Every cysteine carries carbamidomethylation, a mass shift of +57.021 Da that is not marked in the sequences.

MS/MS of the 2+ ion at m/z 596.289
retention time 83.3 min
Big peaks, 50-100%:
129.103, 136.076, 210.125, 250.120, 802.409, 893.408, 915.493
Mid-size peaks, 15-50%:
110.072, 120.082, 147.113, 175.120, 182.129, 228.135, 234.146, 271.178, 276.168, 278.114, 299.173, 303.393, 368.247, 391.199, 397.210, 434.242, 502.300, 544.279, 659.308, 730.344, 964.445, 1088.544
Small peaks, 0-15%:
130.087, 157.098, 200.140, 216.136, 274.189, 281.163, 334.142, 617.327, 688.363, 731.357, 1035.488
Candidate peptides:
1. (+27.99)-KAAYADFYSK | fairly confident, 85%
Molecular formula: C56H78N12O17
Calculated monoisotopic mass: 1190.5608 Da
Matched intensity: 61%
Bonds covered: 9 of 9
Source protein: Cyclope, isoform A (cype, Q9VMS1)
Location: 49-58
Measured neutral mass: 1190.563 Da
What each peak is: a(1) 129.103, Y immonium 136.076, b(2)-H2O 210.125, y(7) 893.408, b(2) 228.135, y(6) 730.344, y(8) 964.445, y(4) 544.279, y(2) 234.146, y(1) 147.113, b(3) 299.173, a(3) 271.178, F immonium 120.082, y(3) 397.210, y(5) 659.308, y(1)-NH3 130.087, a(2) 200.140, b(1) 157.098, int. ADF 334.142, y(2)-H2O 216.136, b(3)-H2O 281.163, y(9) 1035.488

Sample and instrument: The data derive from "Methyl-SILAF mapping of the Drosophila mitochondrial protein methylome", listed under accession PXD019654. Sample organism: Drosophila melanogaster. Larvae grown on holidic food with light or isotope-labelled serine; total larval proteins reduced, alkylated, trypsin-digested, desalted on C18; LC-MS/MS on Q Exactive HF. Proteins were cut into peptides with trypsin. Fragmented by HCD.